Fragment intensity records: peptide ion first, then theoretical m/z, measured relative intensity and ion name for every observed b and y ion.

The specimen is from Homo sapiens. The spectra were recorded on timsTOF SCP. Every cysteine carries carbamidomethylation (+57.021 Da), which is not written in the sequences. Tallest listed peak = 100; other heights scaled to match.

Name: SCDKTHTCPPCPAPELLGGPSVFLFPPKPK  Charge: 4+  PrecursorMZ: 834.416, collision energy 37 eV
566.366 47 y5
672.760 58 b11²⁺
713.434 57 y6
756.805 70 b13²⁺
830.346 47 b7
973.587 35 y8
996.072 100 y19²⁺

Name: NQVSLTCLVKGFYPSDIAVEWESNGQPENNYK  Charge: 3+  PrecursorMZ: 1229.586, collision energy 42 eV
243.109 39 b2
342.177 24 b3
424.219 25 y3
538.262 40 y4
764.357 100 y6
847.376 22 y14²⁺
847.932 19 b15²⁺
949.437 32 y8
997.506 38 b18²⁺
1047.040 26 b19²⁺
1088.993 26 y19²⁺
1111.562 29 b20²⁺
1269.123 26 b22²⁺
1575.248 21 b28²⁺

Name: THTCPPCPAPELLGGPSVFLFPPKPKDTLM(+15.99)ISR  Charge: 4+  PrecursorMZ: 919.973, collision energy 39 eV
476.194 83 b8²⁺
511.713 100 b9²⁺
560.239 80 b10²⁺
624.760 46 b11²⁺
681.302 58 b12²⁺
854.328 58 b7
1022.418 8 b9
1102.101 61 y20²⁺
1158.643 26 y21²⁺

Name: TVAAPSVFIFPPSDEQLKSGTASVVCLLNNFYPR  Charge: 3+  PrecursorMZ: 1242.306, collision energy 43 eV
272.160 100 b3
343.198 59 b4
440.250 76 b5
626.351 70 b7
886.503 32 b9
1033.572 76 b10
1130.625 88 b11
1420.208 90 y25²⁺
1550.284 51 y27²⁺

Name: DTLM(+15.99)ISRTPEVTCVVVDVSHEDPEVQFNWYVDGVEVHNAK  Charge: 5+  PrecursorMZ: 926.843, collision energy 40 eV
217.082 31 b2
332.193 32 y3
427.230 29 y8²⁺
469.252 32 y4
477.201 27 b4
484.743 55 y9²⁺
534.278 29 y10²⁺
580.784 28 b10²⁺
590.285 33 b5
630.319 100 b11²⁺
677.317 29 b6
680.842 25 b12²⁺
697.363 29 y6
810.392 39 b14²⁺
853.453 25 y8
859.926 17 b15²⁺
903.434 45 y15²⁺
909.460 28 b16²⁺
934.466 21 b8
952.968 9 y16²⁺
968.480 25 y9
1067.548 16 y10
1160.562 10 b10
1250.588 45 b22²⁺

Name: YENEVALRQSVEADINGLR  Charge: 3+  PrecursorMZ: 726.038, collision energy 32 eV
293.113 100 b2
488.248 59 b8²⁺
536.199 58 b4
572.352 60 y5
595.794 65 b10²⁺
635.267 22 b5
645.328 49 b11²⁺
679.363 64 y12²⁺
687.378 44 y6
706.304 45 b6
709.849 60 b12²⁺
735.905 81 y13²⁺
758.416 37 y7
771.423 53 y14²⁺
820.958 78 y15²⁺
885.479 86 y16²⁺
887.458 41 y8
942.500 71 y17²⁺
1007.022 53 y18²⁺
1073.559 37 y10
1190.580 44 b10

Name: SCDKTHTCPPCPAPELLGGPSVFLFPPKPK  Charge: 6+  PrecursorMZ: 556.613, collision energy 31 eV
495.692 46 b8²⁺
544.218 77 b9²⁺
566.366 62 y5
672.760 71 b11²⁺
713.434 100 y6
742.437 20 y14²⁺
926.395 59 b16²⁺
973.587 74 y8
990.377 23 b8
1344.513 54 b11

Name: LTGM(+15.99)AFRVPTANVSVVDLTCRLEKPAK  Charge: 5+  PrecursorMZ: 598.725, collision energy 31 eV
315.203 36 y3
419.196 32 b4
443.298 48 y4
446.739 39 b8²⁺
495.266 39 b9²⁺
545.789 55 b10²⁺
551.805 40 y9²⁺
572.340 28 y5
581.308 21 b11²⁺
608.348 41 y10²⁺
637.301 18 b6
638.329 53 b12²⁺
665.861 67 y11²⁺
715.395 62 y12²⁺
731.380 31 b14²⁺
764.929 87 y13²⁺
793.403 35 b7
808.445 100 y14²⁺
1090.571 30 b10
1161.609 12 b11

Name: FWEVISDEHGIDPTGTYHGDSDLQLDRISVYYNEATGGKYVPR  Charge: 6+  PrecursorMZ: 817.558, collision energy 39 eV
272.172 75 y2
334.155 75 b2
463.198 67 b3
534.303 91 y4
562.266 10 b4
677.841 98 y12²⁺
842.386 100 b15²⁺
877.489 51 y8
948.526 46 y9
1286.567 29 b23²⁺

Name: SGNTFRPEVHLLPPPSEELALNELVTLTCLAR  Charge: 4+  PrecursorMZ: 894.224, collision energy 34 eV
467.263 100 y8²⁺
519.271 68 y4
620.318 75 y5
645.348 84 y11²⁺
676.359 74 b12²⁺
733.403 50 y6
834.450 25 y7
933.519 65 y8
994.497 94 b18²⁺
1046.603 81 y9
1112.088 92 y20²⁺

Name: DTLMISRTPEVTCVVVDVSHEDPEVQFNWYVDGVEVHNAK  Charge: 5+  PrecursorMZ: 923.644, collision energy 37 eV
217.082 36 b2
461.206 62 b4
469.252 50 y4
568.320 24 y5
574.291 8 b5
622.321 73 b11²⁺
661.323 39 b6
672.845 100 b12²⁺
697.363 38 y6
817.424 10 b7
839.405 54 y14²⁺
968.480 22 y9
1144.567 55 b10
1242.591 87 b22²⁺

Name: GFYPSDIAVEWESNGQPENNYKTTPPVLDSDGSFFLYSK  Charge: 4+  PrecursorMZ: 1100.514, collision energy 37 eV
234.145 41 y2
368.160 58 b3
397.208 55 y3
465.213 24 b4
510.292 33 y4
552.245 39 b5
575.774 59 y10²⁺
633.288 61 y11²⁺
657.361 45 y5
667.272 38 b6
689.830 36 y12²⁺
780.356 18 b7
804.429 34 y6
836.417 100 y15²⁺
851.393 43 b8
886.941 36 y16²⁺
891.461 42 y7
948.483 46 y8
950.462 76 b9
1063.510 59 y9
1079.504 33 b10
1083.044 28 y19²⁺
1150.542 46 y10
1197.087 29 y21²⁺
1261.608 19 y22²⁺
1265.568 29 y11
1265.584 46 b11
1310.134 61 y23²⁺
1364.612 44 b24²⁺
1394.626 6 b12
1503.212 21 y27²⁺
1511.199 49 b27²⁺